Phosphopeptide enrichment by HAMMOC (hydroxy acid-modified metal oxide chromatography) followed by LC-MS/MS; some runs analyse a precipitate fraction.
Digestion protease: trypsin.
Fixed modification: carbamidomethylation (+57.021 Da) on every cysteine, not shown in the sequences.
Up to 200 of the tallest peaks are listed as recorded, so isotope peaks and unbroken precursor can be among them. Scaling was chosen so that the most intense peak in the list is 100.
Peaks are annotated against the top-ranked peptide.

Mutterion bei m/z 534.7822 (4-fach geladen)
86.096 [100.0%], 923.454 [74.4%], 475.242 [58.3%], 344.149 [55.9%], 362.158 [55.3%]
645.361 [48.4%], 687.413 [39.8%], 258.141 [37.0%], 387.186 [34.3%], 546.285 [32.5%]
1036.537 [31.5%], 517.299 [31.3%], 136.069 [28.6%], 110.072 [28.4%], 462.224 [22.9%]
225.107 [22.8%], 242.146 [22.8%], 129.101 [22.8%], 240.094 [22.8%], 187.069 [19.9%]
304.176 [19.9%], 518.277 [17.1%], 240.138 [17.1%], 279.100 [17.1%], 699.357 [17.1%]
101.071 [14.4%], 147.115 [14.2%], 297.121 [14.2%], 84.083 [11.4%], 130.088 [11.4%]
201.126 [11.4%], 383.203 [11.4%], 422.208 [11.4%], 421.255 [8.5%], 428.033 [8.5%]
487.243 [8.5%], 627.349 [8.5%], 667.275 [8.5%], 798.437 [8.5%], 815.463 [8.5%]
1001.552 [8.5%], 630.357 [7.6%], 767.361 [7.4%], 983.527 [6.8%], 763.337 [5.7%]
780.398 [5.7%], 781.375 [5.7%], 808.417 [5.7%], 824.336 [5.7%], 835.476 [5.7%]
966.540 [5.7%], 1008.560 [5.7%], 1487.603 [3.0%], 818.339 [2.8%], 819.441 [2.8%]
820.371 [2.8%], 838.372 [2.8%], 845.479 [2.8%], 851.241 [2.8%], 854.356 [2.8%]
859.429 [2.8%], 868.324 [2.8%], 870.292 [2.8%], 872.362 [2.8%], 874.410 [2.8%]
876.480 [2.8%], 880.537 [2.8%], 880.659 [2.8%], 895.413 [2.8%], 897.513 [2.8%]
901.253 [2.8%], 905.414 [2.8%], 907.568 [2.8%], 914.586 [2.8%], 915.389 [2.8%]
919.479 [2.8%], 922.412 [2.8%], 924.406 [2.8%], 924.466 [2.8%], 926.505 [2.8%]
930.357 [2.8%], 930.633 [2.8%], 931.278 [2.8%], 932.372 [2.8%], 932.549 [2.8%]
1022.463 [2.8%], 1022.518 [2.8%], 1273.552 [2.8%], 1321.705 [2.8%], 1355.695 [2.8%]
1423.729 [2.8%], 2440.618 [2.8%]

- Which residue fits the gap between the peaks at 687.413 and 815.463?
  The step is 128.050; glutamine (Q) has residue mass 128.059 and matches it.

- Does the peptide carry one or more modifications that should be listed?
  No reportable modification.

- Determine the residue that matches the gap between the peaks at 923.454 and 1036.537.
  Spacing 113.083 -> leucine or isoleucine (L/I), residue mass 113.084.

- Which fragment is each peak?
  y1 = 147.12, y4 = 517.30, y5 = 630.36, y6 = 687.41, y7 = 815.46, y9 = 1001.55, b2 = 225.11, b3 = 362.16, b4 = 475.24, b5 = 546.29, b6 = 645.36, b7 = 808.42, b8 = 923.45, b8(2+) = 462.22, b9 = 1036.54, b12 = 1321.71, y1-H2O = 129.10, y1-NH3 = 130.09, y2-H2O = 258.14, y3-NH3 = 387.19, y7-NH3 = 798.44, y8-H2O = 926.51, y9-H2O = 983.53, b3-H2O = 344.15, b6-H2O = 627.35, b8-H2O = 905.41, internal YD = 279.10, internal HIAV = 421.26, immonium K-NH3 = 84.08, immonium L/I = 86.10, immonium Q = 101.07, immonium H = 110.07, b8+i = 924.47

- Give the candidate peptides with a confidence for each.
  SHHIAVYDIVGEQGLLQEK
Match probability: 0.99

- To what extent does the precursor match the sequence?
  -0.7 ppm, based on a calculated m/z of 534.7826.